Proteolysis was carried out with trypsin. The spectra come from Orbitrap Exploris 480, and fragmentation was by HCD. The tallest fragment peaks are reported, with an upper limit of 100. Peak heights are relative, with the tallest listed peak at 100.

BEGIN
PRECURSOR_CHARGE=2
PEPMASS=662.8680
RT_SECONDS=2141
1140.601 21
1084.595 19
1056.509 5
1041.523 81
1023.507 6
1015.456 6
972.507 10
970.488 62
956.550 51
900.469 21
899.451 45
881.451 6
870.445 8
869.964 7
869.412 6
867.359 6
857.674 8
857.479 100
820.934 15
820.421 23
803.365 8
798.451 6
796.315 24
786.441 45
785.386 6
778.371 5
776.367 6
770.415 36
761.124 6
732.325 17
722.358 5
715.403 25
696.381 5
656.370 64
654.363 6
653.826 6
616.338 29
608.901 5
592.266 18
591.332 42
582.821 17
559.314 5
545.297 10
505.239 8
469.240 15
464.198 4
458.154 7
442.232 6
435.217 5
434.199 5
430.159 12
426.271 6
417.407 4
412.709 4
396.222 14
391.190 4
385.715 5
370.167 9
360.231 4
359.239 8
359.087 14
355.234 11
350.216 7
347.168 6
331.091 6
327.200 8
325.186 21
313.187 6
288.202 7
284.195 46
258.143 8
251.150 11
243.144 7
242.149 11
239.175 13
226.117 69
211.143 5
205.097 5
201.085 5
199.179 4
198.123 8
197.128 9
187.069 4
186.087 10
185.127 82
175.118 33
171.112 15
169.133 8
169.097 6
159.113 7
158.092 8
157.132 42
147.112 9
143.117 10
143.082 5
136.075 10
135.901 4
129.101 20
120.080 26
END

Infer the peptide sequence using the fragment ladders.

The 2+ precursor ion, m/z 662.8680, has neutral mass 1323.721 Da.

y series, C-terminal residue first, counted from water plus a proton (19.018):
y1 175.118: +156.100 = R
y2 288.202: +113.084 = L/I
y3 359.239: +71.037 = A
y5 559.314: +200.075 = a gap that may be A + E (this step gives no order)
y6 656.370: +97.056 = P
y7 770.415: +114.045 = N
y8 899.451: +129.036 = E
y9 970.488: +71.037 = A
y10 1041.523: +71.035 = A
y11 1140.601: +99.078 = V
Interval from the last y ion to the full peptide (MH+): 184.13 = a gap that may be A + L/I (this step gives no order)

We read the b series from the N-terminus, starting from a proton (1.007):
b2 185.127: +184.120 = a gap that may be A + L/I (this step gives no order)
b3 284.195: +99.068 = V
b4 355.234: +71.039 = A
b5 426.271: +71.037 = A

That gives [184.120 Da]VAAENP[200.075 Da]ALR; these steps do not settle the rest. Mass does not tell L from I, so L stands for either.

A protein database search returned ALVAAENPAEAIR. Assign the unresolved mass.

Gap 184.120 -> AL (184.121)
Gap 200.075 -> AE (200.080)
The whole peptide comes to 1323.715 Da, against 1323.721 measured.

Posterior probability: 90%
What each peak is: 175.118 [y1] | 288.202 [y2] | 359.239 [y3] | 559.314 [y5] | 656.370 [y6] | 770.415 [y7] | 385.715 [y7++] | 899.451 [y8] | 970.488 [y9] | 1041.523 [y10] | 1140.601 [y11] | 185.127 [b2] | 284.195 [b3] | 355.234 [b4] | 426.271 [b5] | 158.092 [y1-NH3] | 881.451 [y8-H2O] | 1023.507 [y10-H2O] | 820.421 [b9-NH3] | 157.132 [a2] | 654.363 [precursor-NH3++] | 242.149 [internal-VAA]